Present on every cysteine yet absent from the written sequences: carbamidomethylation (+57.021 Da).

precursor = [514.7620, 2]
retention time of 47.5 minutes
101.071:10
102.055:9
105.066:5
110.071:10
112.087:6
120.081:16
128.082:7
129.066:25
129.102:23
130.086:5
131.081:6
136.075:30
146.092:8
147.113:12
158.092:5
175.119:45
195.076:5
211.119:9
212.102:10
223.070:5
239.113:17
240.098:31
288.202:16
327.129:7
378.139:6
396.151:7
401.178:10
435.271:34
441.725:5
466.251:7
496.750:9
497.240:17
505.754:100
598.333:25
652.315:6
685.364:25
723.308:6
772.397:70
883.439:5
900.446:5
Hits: {"QQSSYFLR": "99%"}
Modified residues: none
Elemental formula: C46H69N13O14
Calculated mass: 1027.5087 Da
Mass error: +0.7 ppm
Matched intensity: 68%
Bonds covered: 6 of 7
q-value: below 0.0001
From protein: HECT-type E3 ubiquitin transferase (AXG93_4625s1040, A0A176VT18)
Position in protein: 882-889
Residues whose order the peaks leave open: none
Assigned peaks: y1 +R at 175.12; y2 +L at 288.20; y3 +F at 435.27; y4 +Y at 598.33; y5 +S at 685.36; y6 +S at 772.40; y1-17 at 158.09; y7-18^2 at 441.73; b2-18 at 239.11; b2-17 at 240.10; b3-17 at 327.13; b6-18 at 723.31; a1 at 101.07; parent-18^2 at 505.75; imm R-17 at 112.09; imm F at 120.08; imm Y at 136.08

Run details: The sample material stems from Marchantia polymorpha. The sample: run type: fraction series; material: thallus with rhizoids; pooled conditions: Tak-1, Tak-2, Mpfer-1, Mpmri-1; extract: strong cation exchange fractionation; fraction: SCX fraction 8. The protease used was trypsin. The spectra come from Q Exactive Plus, and fragmentation was by HCD.